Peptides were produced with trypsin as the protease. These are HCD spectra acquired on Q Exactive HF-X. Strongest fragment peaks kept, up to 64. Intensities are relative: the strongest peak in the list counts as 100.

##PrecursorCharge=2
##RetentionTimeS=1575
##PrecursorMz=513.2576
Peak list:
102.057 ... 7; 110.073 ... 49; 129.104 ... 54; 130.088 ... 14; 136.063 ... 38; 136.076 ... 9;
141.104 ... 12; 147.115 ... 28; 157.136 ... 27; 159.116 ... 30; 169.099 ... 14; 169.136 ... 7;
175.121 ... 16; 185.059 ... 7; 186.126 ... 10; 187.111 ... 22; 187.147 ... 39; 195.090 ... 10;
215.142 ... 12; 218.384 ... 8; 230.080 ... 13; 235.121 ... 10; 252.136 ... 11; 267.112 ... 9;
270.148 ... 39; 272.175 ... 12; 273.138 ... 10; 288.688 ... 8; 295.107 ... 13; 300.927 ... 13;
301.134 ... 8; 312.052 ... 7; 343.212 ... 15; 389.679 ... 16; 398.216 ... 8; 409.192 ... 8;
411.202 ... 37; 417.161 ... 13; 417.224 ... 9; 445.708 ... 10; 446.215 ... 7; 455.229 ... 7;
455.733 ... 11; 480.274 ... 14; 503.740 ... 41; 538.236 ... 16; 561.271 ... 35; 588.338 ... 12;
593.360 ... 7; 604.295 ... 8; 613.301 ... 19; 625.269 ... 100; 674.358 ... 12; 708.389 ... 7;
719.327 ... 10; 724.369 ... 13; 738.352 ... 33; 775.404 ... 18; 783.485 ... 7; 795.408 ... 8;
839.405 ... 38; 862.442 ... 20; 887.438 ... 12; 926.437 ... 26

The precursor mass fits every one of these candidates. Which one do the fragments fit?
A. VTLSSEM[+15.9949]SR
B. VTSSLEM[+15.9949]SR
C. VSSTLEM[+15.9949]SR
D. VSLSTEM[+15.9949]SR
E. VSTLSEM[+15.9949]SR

It is E, VSTLSEM[+15.9949]SR.

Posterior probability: 0.99
Interpreted peaks: 102.057 is immonium E, 159.116 is a2, 169.099 is b2-18, 175.121 is y1, 187.111 is b2, 270.148 is b3-18, 409.192 is y3, 411.202 is y7-18(2+), 538.236 is y4, 561.271 is y5-64, 625.269 is y5, 674.358 is y6-64, 738.352 is y6, 775.404 is y7-64, 839.405 is y7, 862.442 is y8-64, 926.437 is y8